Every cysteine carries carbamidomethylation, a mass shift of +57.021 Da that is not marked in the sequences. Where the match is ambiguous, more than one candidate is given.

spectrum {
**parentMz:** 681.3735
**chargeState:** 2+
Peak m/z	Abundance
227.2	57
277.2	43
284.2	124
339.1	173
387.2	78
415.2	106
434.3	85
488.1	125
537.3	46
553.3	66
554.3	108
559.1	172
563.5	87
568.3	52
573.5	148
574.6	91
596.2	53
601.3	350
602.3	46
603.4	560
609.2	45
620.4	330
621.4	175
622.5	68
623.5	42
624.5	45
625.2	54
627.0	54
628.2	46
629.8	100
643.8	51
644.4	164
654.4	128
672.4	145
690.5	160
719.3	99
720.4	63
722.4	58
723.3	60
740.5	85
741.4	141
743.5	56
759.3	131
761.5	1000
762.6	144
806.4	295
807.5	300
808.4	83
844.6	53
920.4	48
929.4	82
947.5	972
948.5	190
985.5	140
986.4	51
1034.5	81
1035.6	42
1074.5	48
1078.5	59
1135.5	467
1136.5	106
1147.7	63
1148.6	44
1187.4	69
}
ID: LLGMWASPFALR
Assignment confidence: 0.99
Other contenders: none close
Modifications: none
Elemental formula: C65H100N16O14S
Mass error: -0.1 ppm
Matched intensity: 58%
Cleavages seen: 7 of 11
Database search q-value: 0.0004
Residues the ladder does not order: P8-A10, L11-R12
Interpreted peaks: [(227.2, "b2+"), (284.2, "b3+"), (387.2, "a4+"), (415.2, "b4+"), (568.3, "y10++"), (601.3, "b5+"), (602.3, "b5+ iso1"), (603.4, "y5+"), (644.4, "a6+"), (654.4, "b6-H2O+"), (690.5, "y6+"), (741.4, "b7-H2O+"), (743.5, "y7-H2O+"), (759.3, "b7+"), (761.5, "y7+"), (762.6, "y7+ iso1"), (947.5, "y8+"), (948.5, "y8+ iso1"), (985.5, "b9-H2O+"), (986.4, "b9-H2O+ iso1"), (1074.5, "b10+"), (1078.5, "y9+"), (1135.5, "y10+"), (1136.5, "y10+ iso1")]

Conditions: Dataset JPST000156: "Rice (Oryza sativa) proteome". Species: Oryza sativa. Sample details: material: undifferentiated cultured cells; extract: tryptic digest. The peptides result from digestion with trypsin. Mass spectrometer: LTQ Orbitrap. Fragments were measured at unit resolution, so match them within 0.5 m/z.